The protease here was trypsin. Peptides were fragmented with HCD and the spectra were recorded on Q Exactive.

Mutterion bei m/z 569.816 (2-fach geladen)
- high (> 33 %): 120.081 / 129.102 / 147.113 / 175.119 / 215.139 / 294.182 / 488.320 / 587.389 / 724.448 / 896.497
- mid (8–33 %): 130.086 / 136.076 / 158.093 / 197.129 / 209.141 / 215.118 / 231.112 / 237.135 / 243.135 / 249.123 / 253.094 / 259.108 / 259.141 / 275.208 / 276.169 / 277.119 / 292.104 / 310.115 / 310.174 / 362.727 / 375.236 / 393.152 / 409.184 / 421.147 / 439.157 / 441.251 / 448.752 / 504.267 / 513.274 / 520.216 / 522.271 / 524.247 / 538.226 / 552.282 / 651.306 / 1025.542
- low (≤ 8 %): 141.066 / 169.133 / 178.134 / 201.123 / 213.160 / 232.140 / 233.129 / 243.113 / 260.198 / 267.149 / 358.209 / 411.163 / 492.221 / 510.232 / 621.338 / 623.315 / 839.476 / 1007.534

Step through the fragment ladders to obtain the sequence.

Converting the precursor at m/z 569.816 (2+) to neutral mass gives 1137.617 Da.

Starting from water plus a proton (19.018), the y series reads from the C-terminus:
y1 175.119: +156.101 = R
y2 276.169: +101.050 = T
y3 375.236: +99.067 = V
y4 488.320: +113.084 = L/I
y5 587.389: +99.069 = V
y6 724.448: +137.059 = H
y7 839.476: +115.028 = D
y8 896.497: +57.021 = G
y9 1025.542: +129.045 = E
From the final y ion to the whole peptide (MH+): 113.08 = L/I

The b series goes from the N-terminus, and its starting value is a proton (1.007):
b2 243.135: +242.128 = possibly E + L/I, or K + N
b? 651.306: +408.171 = an unread stretch

So the match is IEGDHVLVTR, and its mass works out to 1137.614 Da. Note that the steps do not separate L from I.

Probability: 99%
Peak assignments:
158.093,y(1)-NH3
175.119,y(1)
201.123,int. VT
209.141,int. HV-CO
213.160,int. VL
215.139,a(2)
237.135,int. HV
243.135,b(2)
253.094,int. DH
259.141,y(2)-NH3
276.169,y(2)
310.115,int. GDH
358.209,y(3)-NH3
362.727,y(6)++
375.236,y(3)
409.184,int. GDHV
439.157,int. EGDH
448.752,y(8)++
488.320,y(4)
504.267,y(9)-H2O++
513.274,y(9)++
587.389,y(5)
623.315,a(6)
651.306,b(6)
724.448,y(6)
839.476,y(7)
896.497,y(8)
1007.534,y(9)-H2O
1025.542,y(9)